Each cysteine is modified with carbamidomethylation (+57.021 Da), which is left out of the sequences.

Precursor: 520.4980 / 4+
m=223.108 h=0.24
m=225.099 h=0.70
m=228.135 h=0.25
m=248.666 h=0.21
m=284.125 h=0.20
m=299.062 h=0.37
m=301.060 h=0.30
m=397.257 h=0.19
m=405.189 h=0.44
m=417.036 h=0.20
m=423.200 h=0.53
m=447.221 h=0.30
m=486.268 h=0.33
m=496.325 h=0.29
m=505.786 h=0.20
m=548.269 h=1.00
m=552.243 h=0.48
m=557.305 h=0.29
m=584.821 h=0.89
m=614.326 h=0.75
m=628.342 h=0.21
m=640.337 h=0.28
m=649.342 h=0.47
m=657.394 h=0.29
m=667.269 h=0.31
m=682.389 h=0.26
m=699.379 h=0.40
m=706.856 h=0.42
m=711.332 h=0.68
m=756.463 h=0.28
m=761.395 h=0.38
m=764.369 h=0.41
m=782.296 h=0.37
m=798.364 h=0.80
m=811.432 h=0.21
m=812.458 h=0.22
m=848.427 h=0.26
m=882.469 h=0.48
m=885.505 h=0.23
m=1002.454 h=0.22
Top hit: HSPTEDDESAKAEADVHIK
Chance of being right: 0.99
Modifications: none; Chemical formula: C86H135N25O35; Monoisotopic mass: 2077.9552 Da; Precursor mass error: +3.7 ppm; Share of listed intensity explained: 48%; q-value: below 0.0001; Measured neutral mass: 2077.963 Da; Order not shown by the fragments: H1-S2, P3-T4, S9-A10, A14-D15, H17-K19
Annotation: 225.099 -> b2 | 228.135 -> y6 3+ | 248.666 -> y4 2+ | 397.257 -> y3 | 405.189 -> b4-H2O | 423.200 -> b4 | 496.325 -> y4 | 505.786 -> y9 2+ | 552.243 -> b5 | 584.821 -> y11 2+ | 640.337 -> y12-H2O 2+ | 649.342 -> y12 2+ | 667.269 -> b6 | 682.389 -> y6 | 706.856 -> y13 2+ | 764.369 -> y14 2+ | 782.296 -> b7 | 811.432 -> y7 | 882.469 -> y8
Probable second peptide in the scan: KTGQAAGFSYTDANK, 3+, precursor 520.26. Ions: 447.221 -> y4 | 486.268 -> b5 | 548.269 -> y5 | 557.305 -> b6 | 614.326 -> b7 | 711.332 -> y6 | 761.395 -> b8 | 798.364 -> y7 | 848.427 -> b9 | 1002.454 -> y9

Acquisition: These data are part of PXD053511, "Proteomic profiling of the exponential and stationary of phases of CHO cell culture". Sample source (organism): Cricetulus griseus. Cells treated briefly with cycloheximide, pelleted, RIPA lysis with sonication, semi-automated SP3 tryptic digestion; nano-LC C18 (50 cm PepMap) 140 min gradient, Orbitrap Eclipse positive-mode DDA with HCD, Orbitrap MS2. Sample conditions: strain: CHO-K1GS (non-antibody producing); material: cell pellet; medium: CD FortiCHO with 4 mM L-glutamine; treatment: cycloheximide before harvest; dose: 100 µg/ml for 5 min; time: 96 h (exponential phase). Cleaved with trypsin. Setup: Orbitrap Eclipse, HCD.